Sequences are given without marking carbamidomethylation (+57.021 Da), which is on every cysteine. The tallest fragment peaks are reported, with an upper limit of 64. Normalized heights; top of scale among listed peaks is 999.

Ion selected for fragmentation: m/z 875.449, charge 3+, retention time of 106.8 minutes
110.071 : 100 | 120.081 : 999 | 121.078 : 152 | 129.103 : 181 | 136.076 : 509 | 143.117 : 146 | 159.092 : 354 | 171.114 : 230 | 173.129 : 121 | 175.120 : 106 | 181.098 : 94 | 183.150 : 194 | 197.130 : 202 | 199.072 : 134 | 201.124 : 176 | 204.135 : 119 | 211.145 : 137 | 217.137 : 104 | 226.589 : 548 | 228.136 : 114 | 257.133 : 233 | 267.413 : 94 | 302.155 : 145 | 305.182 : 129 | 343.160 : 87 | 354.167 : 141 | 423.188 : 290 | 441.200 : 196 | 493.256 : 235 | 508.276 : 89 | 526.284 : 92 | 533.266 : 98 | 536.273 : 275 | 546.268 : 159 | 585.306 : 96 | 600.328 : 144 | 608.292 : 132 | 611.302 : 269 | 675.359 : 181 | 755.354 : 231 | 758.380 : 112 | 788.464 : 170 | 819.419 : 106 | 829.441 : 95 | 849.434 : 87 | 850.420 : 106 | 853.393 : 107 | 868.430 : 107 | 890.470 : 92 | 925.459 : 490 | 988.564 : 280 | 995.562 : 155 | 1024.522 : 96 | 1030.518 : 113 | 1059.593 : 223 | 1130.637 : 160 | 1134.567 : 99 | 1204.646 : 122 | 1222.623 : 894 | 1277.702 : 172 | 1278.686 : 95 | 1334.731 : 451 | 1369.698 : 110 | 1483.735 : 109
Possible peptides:
#1 (-17.03)-QLESIGFVGVQNFPTVGLFDGNFR - firm, 99%
Calculated monoisotopic mass: 2623.3071 Da | Bond coverage: 13 of 23 | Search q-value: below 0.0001 | Precursor neutral mass: 2623.325 Da | Residues the ladder does not order: Q1-E3, I5-G6, V8-Q11, P14-T15, F19-D20, G21-F23
What each peak is: 120.081 immonium F; 175.120 y1; 197.130 a2; 354.167 b3; 423.188 b4-H2O; 441.200 b4; 493.256 y4; 536.273 b5-H2O; 611.302 b6; 755.354 y6; 758.380 b7; 850.420 y7-H2O; 868.430 y7; 925.459 y8; 1024.522 y9; 1222.623 y11; 1369.698 y12; 1483.735 y13

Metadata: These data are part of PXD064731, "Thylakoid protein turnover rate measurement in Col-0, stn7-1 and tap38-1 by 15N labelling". Sample species: Arabidopsis thaliana. Recorded for this sample: strain: Col-0; genotype: wild type; treatment: 15N metabolic labelling. Digestion was done with trypsin. Acquired on Orbitrap Exploris 240 with HCD.